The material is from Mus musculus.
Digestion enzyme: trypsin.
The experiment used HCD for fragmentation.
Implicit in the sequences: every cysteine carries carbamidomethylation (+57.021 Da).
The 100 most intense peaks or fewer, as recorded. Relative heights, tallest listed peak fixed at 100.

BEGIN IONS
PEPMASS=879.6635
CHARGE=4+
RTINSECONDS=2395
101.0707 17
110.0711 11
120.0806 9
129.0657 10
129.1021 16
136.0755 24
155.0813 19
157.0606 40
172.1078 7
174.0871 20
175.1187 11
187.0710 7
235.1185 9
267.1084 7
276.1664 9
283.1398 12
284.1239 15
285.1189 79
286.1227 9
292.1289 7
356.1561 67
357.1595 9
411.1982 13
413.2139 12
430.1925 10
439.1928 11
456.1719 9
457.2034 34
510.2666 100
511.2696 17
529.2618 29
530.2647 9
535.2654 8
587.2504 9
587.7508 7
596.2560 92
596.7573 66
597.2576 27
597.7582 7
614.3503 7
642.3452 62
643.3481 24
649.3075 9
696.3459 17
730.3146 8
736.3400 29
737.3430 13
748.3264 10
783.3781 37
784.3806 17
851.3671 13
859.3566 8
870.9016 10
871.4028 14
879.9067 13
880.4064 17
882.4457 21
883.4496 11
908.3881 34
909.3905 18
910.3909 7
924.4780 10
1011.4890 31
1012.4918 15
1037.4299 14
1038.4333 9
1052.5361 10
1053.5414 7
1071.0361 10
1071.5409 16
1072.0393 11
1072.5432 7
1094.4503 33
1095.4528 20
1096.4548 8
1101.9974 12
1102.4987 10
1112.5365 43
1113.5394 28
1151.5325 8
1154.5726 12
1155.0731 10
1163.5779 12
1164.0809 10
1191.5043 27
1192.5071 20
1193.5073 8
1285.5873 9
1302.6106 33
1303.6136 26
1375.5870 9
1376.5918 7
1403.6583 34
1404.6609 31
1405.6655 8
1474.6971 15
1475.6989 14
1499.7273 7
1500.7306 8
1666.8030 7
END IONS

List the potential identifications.
ADDKVLPGQQYVYVLHANEPSPGEGDSNCVTR [0.90]

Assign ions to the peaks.
Imm-Q	101.07
Imm-H	110.07
Imm-Y	136.08
y1	175.12
b2	187.07
y2	276.17
internal PGQ	283.14
internal PGE	284.12
internal PGQQ	411.20
b4	430.19
internal PGEGD	456.17
b5	529.26
b5 isotope	530.26
y4	535.27
y11-H2O^2	587.25
y11-H2O^2 isotope	587.75
y11^2	596.26
y11^2 isotope	596.76
y11^2 2nd isotope	597.26
y11^2 3rd isotope	597.76
a6	614.35
b6	642.35
b6 isotope	643.35
y5	649.31
y6	736.34
y6 isotope	737.34
y7	851.37
y8	908.39
y8 isotope	909.39
y8 2nd isotope	910.39
b9	924.48
y9	1037.43
y9 isotope	1038.43
b10	1052.54
b10 isotope	1053.54
b19^2	1071.04
b19^2 isotope	1071.54
b19^2 2nd isotope	1072.04
b19^2 3rd isotope	1072.54
y10	1094.45
y10 isotope	1095.45
y10 2nd isotope	1096.45
b21-NH3^2	1154.57
b21-NH3^2 isotope	1155.07
y11	1191.50
y11 isotope	1192.51
y11 2nd isotope	1193.51
y13	1375.59
y13 isotope	1376.59

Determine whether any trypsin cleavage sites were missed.
1 missed: after K4.

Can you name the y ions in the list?
y1, y2, y4, y5, y6, y7, y8, y9, y10, y11 and y13.

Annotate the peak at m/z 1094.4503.
m/z 1094.4503: y10, the last 10 residues (GEGDSNCVTR), charge 1+.